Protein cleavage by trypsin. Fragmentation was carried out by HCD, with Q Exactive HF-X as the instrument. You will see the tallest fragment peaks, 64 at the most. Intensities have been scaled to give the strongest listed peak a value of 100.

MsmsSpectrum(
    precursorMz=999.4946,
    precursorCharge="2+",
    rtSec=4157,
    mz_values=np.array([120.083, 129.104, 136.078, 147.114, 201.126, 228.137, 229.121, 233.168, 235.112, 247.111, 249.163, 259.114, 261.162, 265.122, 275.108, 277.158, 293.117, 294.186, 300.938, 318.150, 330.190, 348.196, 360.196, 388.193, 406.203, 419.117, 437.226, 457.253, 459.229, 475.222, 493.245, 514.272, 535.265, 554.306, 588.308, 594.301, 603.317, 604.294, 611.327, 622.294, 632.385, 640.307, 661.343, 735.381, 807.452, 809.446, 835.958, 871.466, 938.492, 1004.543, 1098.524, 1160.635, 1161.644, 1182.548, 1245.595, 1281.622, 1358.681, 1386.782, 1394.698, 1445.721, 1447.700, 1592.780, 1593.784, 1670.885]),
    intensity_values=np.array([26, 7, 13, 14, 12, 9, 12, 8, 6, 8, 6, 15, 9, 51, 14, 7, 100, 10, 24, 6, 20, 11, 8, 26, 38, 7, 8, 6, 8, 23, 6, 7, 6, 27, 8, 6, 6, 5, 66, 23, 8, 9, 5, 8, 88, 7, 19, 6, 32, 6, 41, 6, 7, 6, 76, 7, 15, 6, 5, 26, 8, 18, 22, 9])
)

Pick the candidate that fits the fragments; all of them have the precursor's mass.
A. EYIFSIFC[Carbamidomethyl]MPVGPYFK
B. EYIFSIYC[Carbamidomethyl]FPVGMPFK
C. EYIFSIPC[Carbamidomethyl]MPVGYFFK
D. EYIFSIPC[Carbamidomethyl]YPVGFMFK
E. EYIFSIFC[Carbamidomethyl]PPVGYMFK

Choice A (EYIFSIFC[Carbamidomethyl]MPVGPYFK). How many b and y ions does each candidate match? 15 for A, 9 for B, 10 for C, 9 for D and 11 for E.

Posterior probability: 99%
Fragment ions: 120.083 is immonium F | 129.104 is y1-H2O | 136.078 is immonium Y | 147.114 is y1 | 201.126 is internal SI | 233.168 is internal IF-CO | 235.112 is internal FS | 261.162 is internal IF | 265.122 is a2 | 275.108 is b2-H2O | 277.158 is y2-NH3 | 293.117 is b2 | 294.186 is y2 | 318.150 is internal GPY | 348.196 is internal IFS | 388.193 is b3-H2O | 406.203 is b3 | 457.253 is y3 | 514.272 is internal PVGPY | 535.265 is b4-H2O | 554.306 is y4 | 594.301 is y5-NH3 | 611.327 is y5 | 622.294 is b5-H2O | 640.307 is b5 | 661.343 is internal PVGPYF | 735.381 is b6-H2O | 807.452 is y7 | 938.492 is y8 | 1098.524 is y9 | 1245.595 is y10 | 1358.681 is y11 | 1445.721 is y12 | 1592.780 is y13 | 1593.784 is y13+i